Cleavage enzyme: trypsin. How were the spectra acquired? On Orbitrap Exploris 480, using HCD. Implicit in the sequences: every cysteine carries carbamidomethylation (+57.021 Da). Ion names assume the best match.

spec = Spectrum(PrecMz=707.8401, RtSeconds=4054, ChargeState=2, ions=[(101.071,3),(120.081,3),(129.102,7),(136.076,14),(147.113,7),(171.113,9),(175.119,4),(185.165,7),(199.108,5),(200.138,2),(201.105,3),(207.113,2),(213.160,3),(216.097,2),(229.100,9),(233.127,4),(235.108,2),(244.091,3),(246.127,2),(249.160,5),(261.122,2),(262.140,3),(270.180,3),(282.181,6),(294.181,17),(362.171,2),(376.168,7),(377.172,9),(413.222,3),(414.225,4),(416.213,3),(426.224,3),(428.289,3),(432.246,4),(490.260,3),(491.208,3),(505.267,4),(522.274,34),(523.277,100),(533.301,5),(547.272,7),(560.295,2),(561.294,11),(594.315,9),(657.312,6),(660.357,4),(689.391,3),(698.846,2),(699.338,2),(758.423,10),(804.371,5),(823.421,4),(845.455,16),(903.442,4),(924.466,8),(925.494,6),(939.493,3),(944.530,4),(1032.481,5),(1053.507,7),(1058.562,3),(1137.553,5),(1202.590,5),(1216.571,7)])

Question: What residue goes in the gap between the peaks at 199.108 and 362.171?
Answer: Taking the difference yields 163.063, in agreement with tyrosine (Y), residue mass 163.063.

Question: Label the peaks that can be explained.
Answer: 129.102 is y1-H2O, 136.076 is immonium Y, 147.113 is y1, 171.113 is a2, 199.108 is b2, 262.140 is y2, 362.171 is b3, 432.246 is y4, 491.208 is b4, 547.272 is y5, 657.312 is y11(2+), 660.357 is y6, 823.421 is y7, 924.466 is y8, 1053.507 is y9, 1216.571 is y10

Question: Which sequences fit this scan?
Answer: TPYETYLN(deam)GLDK
Estimated confidence: 99%

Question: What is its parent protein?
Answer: Uncharacterized protein (DWW10_19995, A0A412XW09, Bacteroides intestinalis), residues 182 to 193; number of other genes with the same peptide: 3.

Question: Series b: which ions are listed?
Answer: b2, b3 and b4.